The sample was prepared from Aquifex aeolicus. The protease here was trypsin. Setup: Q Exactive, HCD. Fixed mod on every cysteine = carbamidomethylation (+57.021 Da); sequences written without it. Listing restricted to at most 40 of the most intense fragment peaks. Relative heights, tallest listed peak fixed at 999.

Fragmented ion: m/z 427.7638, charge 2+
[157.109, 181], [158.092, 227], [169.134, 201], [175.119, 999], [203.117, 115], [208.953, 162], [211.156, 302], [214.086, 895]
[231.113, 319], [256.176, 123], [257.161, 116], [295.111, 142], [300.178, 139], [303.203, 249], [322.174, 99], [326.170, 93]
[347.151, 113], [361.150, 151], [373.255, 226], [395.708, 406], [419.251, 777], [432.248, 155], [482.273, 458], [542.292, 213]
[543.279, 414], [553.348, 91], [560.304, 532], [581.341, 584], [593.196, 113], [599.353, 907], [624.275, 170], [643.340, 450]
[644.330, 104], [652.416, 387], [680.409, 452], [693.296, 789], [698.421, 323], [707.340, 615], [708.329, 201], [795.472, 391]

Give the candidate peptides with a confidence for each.
RVPEVVR [very high]

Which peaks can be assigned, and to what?
y(1) = 175.119 | y(5) = 599.353 | p-NH3 2+ = 419.251 | b(5) = 581.341 | b(4) = 482.273 | b(6) = 680.409 | a(6) = 652.416 | y(6) = 698.421 | y(1)-NH3 = 158.092 | y(3) = 373.255 | y(1)-H2O = 157.109 | y(5) 2+ = 300.178 | b(2) = 256.176 | y(2)-NH3 = 257.161 | int VPE = 326.170 | a(5) = 553.348